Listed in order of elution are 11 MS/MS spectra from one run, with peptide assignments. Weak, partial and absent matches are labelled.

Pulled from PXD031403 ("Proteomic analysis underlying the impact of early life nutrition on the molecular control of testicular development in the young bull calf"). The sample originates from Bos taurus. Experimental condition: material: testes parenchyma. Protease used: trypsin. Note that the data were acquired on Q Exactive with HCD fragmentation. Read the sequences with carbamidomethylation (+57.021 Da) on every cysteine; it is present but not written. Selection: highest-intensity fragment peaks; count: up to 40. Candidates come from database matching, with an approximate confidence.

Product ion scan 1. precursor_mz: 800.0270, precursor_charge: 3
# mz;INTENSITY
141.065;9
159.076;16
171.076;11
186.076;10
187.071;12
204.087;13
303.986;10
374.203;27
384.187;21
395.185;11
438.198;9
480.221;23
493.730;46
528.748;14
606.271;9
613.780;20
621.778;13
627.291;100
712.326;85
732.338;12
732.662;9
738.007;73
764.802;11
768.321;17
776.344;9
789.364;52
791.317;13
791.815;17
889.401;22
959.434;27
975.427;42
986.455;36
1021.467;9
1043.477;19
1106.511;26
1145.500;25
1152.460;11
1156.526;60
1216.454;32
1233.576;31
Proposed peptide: GEP[Oxidation]GPQGHAGAP[Oxidation]GPP[Oxidation]GPP[Oxidation]GSNGSP[Oxidation]GGK (0.35)
Explained peaks:
ion	m/z
y4	374.20
y10	889.40
y11	986.46
y11++	493.73
y12	1043.48
y13	1156.53
y14++	627.29
y16++	712.33
y23++	1021.47
y25++	1106.51
y25+++	738.01
b2	187.07
b11	975.43
b13	1145.50
b14++	621.78
a2	159.08
int P[Oxidation]G	171.08
int P[Oxidation]GPP[Oxidation]G	438.20

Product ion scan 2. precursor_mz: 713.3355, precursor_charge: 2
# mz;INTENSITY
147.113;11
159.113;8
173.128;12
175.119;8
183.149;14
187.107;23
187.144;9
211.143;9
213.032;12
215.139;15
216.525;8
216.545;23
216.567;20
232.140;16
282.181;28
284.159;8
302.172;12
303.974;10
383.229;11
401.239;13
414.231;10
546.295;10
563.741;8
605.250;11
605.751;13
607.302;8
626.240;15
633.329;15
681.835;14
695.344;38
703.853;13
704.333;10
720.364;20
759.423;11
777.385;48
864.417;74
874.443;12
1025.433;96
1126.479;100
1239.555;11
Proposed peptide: no confident match

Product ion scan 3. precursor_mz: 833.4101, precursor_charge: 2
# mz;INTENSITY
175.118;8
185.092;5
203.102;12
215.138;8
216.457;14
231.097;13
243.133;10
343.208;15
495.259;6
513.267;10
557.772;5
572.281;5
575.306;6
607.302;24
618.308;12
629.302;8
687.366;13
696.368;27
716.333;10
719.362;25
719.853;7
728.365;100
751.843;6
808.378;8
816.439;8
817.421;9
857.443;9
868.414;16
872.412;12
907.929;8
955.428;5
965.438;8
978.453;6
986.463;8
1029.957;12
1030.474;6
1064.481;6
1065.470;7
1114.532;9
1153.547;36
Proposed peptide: PSLSQPTSPPSEDPAR (0.85)
Monoisotopic mass: 1664.8006 Da
Mass error: +3.0 ppm
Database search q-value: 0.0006
Protein match: Cingulin like 1 (CGNL1, G5E5V6)
Residues the ladder does not order: P1-S2, L3-Q5, P6-S8, P9-D13, P14-A15
Explained peaks:
ion	m/z
y1	175.12
y3	343.21
y8	868.41
y11	1153.55
b2	185.09
b5	513.27
b5-H2O	495.26

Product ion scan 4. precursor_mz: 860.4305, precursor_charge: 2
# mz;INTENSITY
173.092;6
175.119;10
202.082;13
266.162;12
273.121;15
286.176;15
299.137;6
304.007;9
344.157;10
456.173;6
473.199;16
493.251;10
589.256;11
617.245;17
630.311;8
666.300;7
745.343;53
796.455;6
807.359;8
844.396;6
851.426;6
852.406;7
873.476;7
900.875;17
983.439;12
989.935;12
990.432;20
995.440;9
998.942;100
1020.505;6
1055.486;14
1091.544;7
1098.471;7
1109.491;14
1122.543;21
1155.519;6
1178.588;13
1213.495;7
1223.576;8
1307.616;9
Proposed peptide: LPSAQTPNGTDYVATGK (0.60)
Explained peaks:
ion	m/z
y11	1122.54
y12	1223.58
precursor-H2O++	851.43

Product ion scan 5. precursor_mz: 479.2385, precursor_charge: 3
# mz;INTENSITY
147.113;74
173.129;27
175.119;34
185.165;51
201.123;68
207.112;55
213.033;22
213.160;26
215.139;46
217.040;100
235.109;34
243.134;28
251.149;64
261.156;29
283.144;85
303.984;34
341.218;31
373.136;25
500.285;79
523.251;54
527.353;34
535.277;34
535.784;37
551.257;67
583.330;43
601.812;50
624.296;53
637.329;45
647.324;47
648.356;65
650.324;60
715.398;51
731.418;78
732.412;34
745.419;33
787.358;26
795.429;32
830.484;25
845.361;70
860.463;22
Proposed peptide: LHAGNGVYTFN[Deamidated]NK (0.70); else LHAGNGVYTFNN[Deamidated]K (0.20); else LHAGN[Deamidated]GVYTFNNK (0.05)
Localization is not certain.
Protein match: Haptoglobin (HP, Q2TBU0)
Explained peaks, assuming the first:
ion	m/z
y1	147.11
y2	261.16
y4	523.25
y5	624.30
y6	787.36
b2	251.15

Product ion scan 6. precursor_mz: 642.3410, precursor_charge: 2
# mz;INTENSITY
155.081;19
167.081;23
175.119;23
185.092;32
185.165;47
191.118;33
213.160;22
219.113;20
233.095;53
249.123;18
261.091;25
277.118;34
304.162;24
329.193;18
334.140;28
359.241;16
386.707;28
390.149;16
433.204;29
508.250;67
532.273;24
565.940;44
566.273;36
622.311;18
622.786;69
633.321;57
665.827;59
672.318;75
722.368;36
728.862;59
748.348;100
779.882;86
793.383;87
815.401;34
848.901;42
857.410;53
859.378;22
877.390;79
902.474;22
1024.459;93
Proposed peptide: GPVQGTIHFEAK (0.30); else VPGGARGESAVGAR (0.15)
The fragments do not clearly separate these candidates.
Explained peaks, assuming the first:
ion	m/z
y8	902.47
b2	155.08
b8-H2O++	386.71

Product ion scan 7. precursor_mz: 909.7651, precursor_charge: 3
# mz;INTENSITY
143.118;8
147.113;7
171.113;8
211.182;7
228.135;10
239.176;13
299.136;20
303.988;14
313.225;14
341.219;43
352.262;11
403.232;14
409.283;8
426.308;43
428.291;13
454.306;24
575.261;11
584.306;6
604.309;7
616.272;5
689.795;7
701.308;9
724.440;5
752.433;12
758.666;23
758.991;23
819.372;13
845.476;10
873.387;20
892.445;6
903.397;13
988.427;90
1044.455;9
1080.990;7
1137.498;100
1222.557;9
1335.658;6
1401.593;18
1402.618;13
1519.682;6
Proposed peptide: GLLGLP[Oxidation]GQP[Oxidation]GPP[Oxidation]GHP[Oxidation]GP[Oxidation]P[Oxidation]GEP[Oxidation]GMDGAAGK (0.30); else GLLGLP[Oxidation]GQP[Oxidation]GPP[Oxidation]GHP[Oxidation]GP[Oxidation]P[Oxidation]GEPGM[Oxidation]DGAAGK (0.05)
Localization is not certain.
Explained peaks, assuming the first:
ion	m/z
y1	147.11
y5	403.23
y9	819.37
y13++	616.27
y15	1401.59
y15++	701.31
y19++	903.40
y21++	988.43
y24++	1137.50
y26++	1222.56
b2	171.11
b4	341.22
b5	454.31
b8	752.43
a2	143.12
a4	313.23
a5	426.31
a8	724.44
int P[Oxidation]GQ	299.14
int P[Oxidation]GPP[Oxidation]GH	575.26

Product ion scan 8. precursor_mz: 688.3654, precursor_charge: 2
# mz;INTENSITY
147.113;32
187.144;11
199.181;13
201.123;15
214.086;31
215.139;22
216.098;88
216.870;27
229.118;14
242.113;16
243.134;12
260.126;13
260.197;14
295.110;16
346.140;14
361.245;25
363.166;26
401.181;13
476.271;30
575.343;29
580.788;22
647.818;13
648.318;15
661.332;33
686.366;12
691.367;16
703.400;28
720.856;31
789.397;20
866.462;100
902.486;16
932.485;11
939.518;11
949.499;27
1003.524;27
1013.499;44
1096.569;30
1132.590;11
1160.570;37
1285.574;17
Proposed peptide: SATITLQPM[Oxidation]EIR (0.60); else SATITLQP[Oxidation]MEIR (0.20)
Localization is not certain.
Protein match: Lysosomal alpha-mannosidase (MAN2B1, Q29451)
Explained peaks, assuming the first:
ion	m/z
y5	661.33
y6	789.40
y7	902.49
y8	1003.52
b3	260.13
b3-H2O	242.11

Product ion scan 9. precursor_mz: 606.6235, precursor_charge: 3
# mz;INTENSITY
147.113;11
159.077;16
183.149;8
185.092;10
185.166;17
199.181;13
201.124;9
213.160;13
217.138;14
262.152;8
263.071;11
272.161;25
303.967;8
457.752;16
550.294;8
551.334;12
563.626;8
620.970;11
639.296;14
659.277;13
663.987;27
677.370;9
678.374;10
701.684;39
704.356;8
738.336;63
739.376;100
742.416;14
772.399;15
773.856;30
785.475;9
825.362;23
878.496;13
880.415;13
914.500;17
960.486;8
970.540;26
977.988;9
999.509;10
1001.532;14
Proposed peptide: TGLAPEFAALGESGSSSSK with a sodium ion in place of a proton (+21.982 Da); the site is not settled (0.40)
Explained peaks:
ion	m/z
y1	147.11
y7	639.30
y9	825.36
y16++	773.86
b2	159.08
b3	272.16
b9	880.42

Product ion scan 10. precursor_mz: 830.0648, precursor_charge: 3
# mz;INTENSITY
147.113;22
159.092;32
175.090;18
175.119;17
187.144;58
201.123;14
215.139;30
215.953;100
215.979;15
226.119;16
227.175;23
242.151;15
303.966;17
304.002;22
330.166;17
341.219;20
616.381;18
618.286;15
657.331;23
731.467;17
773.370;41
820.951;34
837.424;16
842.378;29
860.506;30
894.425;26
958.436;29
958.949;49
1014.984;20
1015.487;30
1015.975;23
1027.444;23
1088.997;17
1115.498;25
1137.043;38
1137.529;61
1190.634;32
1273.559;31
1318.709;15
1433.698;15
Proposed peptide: TLDELEELGREGCVENEELPR as its M+1 isotope (0.45); else TLDELEELGREGCVEN[Deamidated]EELPR (0.25)
A deamidated peptide is hard to tell from a heavier isotope of the unmodified one.
Explained peaks, assuming the first:
ion	m/z
y1	175.12
y16++	958.44
y17++	1014.98
b2	215.14
b3	330.17
a2	187.14
y17++ M+1	1015.49

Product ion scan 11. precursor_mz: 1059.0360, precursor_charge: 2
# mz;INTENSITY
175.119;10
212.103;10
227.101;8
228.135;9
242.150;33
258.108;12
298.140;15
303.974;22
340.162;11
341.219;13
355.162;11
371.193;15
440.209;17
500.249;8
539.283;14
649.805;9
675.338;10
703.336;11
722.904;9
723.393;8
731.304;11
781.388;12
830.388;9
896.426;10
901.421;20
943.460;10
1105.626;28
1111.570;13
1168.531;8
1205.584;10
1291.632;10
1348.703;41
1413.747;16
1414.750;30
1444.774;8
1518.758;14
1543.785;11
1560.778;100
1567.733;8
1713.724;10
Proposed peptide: LQESVPDPELIDLIYCGR (0.90)
Monoisotopic mass: 2116.0511 Da
Mass error: +3.0 ppm
Residues the ladder does not order: L1-Q2, S4-V5, P6-D7, P8-I11, L13-G17
Explained peaks:
ion	m/z
y1	175.12
y6	781.39
y7	896.43
y11	1348.70
y13	1560.78
b2	242.15
b3	371.19
b4-H2O	440.21
b5-H2O	539.28